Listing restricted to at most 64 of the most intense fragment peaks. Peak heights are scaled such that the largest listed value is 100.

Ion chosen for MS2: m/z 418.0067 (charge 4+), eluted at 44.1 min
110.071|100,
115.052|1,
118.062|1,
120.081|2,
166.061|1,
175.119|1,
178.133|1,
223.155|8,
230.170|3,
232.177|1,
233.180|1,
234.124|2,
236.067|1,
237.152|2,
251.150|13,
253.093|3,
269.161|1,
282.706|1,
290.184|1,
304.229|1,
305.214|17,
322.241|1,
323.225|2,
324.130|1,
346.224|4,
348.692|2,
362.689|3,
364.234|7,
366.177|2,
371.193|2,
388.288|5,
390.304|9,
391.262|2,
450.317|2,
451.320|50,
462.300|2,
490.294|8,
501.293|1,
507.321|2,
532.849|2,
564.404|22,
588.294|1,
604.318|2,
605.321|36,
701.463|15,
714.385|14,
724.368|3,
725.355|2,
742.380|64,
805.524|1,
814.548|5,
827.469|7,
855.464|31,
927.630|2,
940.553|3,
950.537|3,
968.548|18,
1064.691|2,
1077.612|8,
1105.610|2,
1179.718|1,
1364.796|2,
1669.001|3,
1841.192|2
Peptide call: [TMTpro]-NADHLLHLK[TMTpro]
ID confidence: high, 99%
Competing matches: -
Modifications: a TMTpro tag on the N-terminus and a TMTpro tag on K9
Calculated monoisotopic mass: 1667.9968 Da
Bond coverage: 7 of 8
Protein's organism: Rattus norvegicus
Order taken from the database: N1-A2
What each peak is: 110.071 [imm. H], 742.380 [b4+], 451.320 [y1+], 605.321 [b3+], 855.464 [b5+], 564.404 [y2+], 968.548 [b6+], 305.214 [intact tag], 701.463 [y3+], 714.385 [a4+], 251.150 [int HL], 223.155 [int HL-CO], 490.294 [b2+], 1077.612 [a7+], 364.234 [int HLL], 827.469 [a5+], 814.548 [y4+], 940.553 [a6+], 1669.001 [precursor+], 362.689 [b4-H2O++], 950.537 [b6-H2O+], 253.093 [int DH], 724.368 [b4-H2O+], 1105.610 [b7+], 391.262 [a1+], 366.177 [int DHL], 927.630 [y5+], 532.849 [y6++], 462.300 [a2+], 1064.691 [y6+], 725.355 [b4-NH3+], 501.293 [int HLLH], 1179.718 [y7+], 324.130 [int ADH], 588.294 [b3-NH3+], 282.706 [y2++]

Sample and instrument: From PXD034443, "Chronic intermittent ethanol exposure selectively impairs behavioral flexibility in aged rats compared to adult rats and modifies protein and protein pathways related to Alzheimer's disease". The sample originates from Rattus norvegicus. Sample details: material: hippocampus; time: aged (70 weeks old at start); tmt mix: ethanol gavage and water gavage rats; fraction: 8. The protease here was trypsin. Mass spectrometer: Q Exactive HF.